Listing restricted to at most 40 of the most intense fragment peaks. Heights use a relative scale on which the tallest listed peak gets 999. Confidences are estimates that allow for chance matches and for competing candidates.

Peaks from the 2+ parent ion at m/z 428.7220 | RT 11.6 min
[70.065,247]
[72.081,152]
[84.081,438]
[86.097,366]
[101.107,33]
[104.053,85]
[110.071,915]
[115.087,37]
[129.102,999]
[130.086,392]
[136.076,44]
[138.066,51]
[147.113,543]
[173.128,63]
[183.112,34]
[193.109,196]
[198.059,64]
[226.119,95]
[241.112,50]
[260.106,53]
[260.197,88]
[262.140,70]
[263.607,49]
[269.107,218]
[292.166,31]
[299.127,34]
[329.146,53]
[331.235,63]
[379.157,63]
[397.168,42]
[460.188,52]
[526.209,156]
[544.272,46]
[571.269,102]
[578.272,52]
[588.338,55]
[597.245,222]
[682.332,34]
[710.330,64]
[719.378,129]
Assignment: HMQEALK
Posterior probability: 0.99
Modifications: none; Chemical formula: C36H61N11O11S; Share of listed intensity explained: 80%; Bonds covered: 6 of 6; From protein: Microtubule-associated protein 1A (Map1a, Q9QYR6); Order taken from the database: none
What each peak is: 147.113 y1+ | 260.197 y2+ | 331.235 y3+ | 588.338 y5+ | 719.378 y6+ | 269.107 b2+ | 397.168 b3+ | 526.209 b4+ | 263.607 b4++ | 597.245 b5+ | 299.127 b5++ | 710.330 b6+ | 129.102 y1-H2O+ | 130.086 y1-NH3+ | 379.157 b3-H2O+ | 241.112 a2+ | 682.332 a6+ | 260.106 internal-MQ | 329.146 internal-QEA | 460.188 internal-MQEA | 84.081 imm(K-NH3) | 86.097 imm(L/I) | 101.107 imm(K) | 104.053 imm(M) | 110.071 imm(H)

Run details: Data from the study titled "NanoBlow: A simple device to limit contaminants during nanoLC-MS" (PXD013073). The analysed material came from Mus musculus. The study tests a simple gas-curtain device (NanoBlow) that keeps contaminant ions out of the mass spectrometer inlet during nanoLC-MS. A mouse brain tryptic digest was injected repeatedly at two peptide loads to follow contaminant build-up and peptide identifications over many injections. Sample details: material: brain tryptic digest; dose: 500 ng peptide injected. The digest was prepared with trypsin. The fragmentation method was HCD, and the measurements were made on Q Exactive.